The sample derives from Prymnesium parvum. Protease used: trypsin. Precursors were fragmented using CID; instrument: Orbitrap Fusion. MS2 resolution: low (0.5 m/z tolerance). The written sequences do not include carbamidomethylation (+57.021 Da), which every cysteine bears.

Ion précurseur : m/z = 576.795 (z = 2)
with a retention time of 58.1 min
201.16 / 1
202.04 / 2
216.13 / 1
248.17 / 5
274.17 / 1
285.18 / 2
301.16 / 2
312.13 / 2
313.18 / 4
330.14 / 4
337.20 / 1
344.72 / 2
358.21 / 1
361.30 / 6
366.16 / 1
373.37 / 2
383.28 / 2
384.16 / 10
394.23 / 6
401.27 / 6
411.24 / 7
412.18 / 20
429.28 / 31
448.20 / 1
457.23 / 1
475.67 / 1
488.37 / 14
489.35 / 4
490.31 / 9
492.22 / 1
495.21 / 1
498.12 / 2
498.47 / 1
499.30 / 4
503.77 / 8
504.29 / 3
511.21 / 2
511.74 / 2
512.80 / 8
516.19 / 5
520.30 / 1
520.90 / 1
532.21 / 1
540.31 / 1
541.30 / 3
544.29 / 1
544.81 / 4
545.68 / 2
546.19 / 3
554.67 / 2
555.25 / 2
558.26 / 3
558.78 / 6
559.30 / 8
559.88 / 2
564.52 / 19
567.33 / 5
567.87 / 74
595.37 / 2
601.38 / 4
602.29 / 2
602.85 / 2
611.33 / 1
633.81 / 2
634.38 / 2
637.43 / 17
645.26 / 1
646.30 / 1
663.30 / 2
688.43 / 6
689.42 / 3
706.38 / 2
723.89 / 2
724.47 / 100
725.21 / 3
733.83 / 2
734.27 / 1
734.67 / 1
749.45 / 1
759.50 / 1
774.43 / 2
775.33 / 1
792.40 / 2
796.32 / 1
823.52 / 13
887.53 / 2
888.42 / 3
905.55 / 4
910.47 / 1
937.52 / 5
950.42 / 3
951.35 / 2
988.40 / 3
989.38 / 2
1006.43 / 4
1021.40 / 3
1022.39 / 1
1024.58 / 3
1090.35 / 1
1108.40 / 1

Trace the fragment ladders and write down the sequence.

From precursor m/z 576.795 and charge 2+, the neutral mass comes to 1151.575 Da.

y series, C-terminal end first, starting from the mass of water plus a proton (19.018):
y2 248.17: +229.15 = maybe D + N, or K/Q + T; order not shown
y3 361.30: +113.13 = L/I
y4 490.31: +129.01 = E
y5 637.43: +147.12 = F
y6 724.47: +87.04 = S
y7 823.52: +99.05 = V
y8 937.52: +114.00 = N
y9 1024.58: +87.06 = S
Gap from the last y ion to MH+: 128.00 = maybe K/Q, or A + G; order not shown

b series (read from the N-terminus; start 1.007, a proton):
b ion 330.14: +329.13 = a stretch of undetermined residues
b ion 429.28: +99.14 = V
b ion 516.19: +86.91 = S
b ion 663.30: +147.11 = F
b ion 792.40: +129.10 = E
b ion 905.55: +113.15 = L/I
Taking water and the last b ion from MH+ leaves 229.02 = maybe D + N, or K/Q + T; order not shown

From these steps alone: [128.00 Da]SNVSFEL[229.15 Da]. Each L may be isoleucine.

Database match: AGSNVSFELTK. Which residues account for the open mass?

128.00 Da is AG, whose residues add up to 128.059.
229.15 Da is TK, whose residues add up to 229.143.
Calculated mass 1151.582 Da; observed 1151.575 Da.

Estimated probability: 99%
Ions assigned: {"248.17": "y2", "312.13": "b4-H2O", "313.18": "b4-NH3", "330.14": "b4", "361.30": "y3", "401.27": "a5", "411.24": "b5-H2O", "412.18": "b5-NH3", "429.28": "b5", "488.37": "a6", "490.31": "y4", "499.30": "b6-NH3", "512.80": "y9²⁺", "516.19": "b6", "541.30": "y10²⁺", "567.87": "p-H2O²⁺", "637.43": "y5", "663.30": "b7", "724.47": "y6", "792.40": "b8", "823.52": "y7", "888.42": "b9-NH3", "905.55": "b9", "937.52": "y8", "1024.58": "y9"}